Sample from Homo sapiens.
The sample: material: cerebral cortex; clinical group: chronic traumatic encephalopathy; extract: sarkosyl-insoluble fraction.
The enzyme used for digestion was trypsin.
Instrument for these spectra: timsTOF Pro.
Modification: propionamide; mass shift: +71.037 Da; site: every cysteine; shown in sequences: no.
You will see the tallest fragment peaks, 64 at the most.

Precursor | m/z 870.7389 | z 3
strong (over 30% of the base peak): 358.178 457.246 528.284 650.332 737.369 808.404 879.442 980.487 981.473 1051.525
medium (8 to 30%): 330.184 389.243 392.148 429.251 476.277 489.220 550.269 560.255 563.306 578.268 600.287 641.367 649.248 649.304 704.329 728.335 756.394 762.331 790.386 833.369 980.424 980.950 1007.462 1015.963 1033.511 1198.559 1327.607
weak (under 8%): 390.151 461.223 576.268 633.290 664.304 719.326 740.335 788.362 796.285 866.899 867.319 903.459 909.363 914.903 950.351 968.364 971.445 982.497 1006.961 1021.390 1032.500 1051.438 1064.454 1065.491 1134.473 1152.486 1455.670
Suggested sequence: LCYVALDFEQEM[Oxidation]AMAASSSSLEK (fair); LCYVALDFEQEMAM[Oxidation]AASSSSLEK (speculative)
Taxon: Homo sapiens
Ions assigned (first sequence): y8 at 808.404, y9 at 879.442, y7 at 737.369, y6 at 650.332, y5 at 563.306, y4 at 476.277, b4 at 550.269, y8-H2O at 790.386, y3 at 389.243, int DFE at 392.148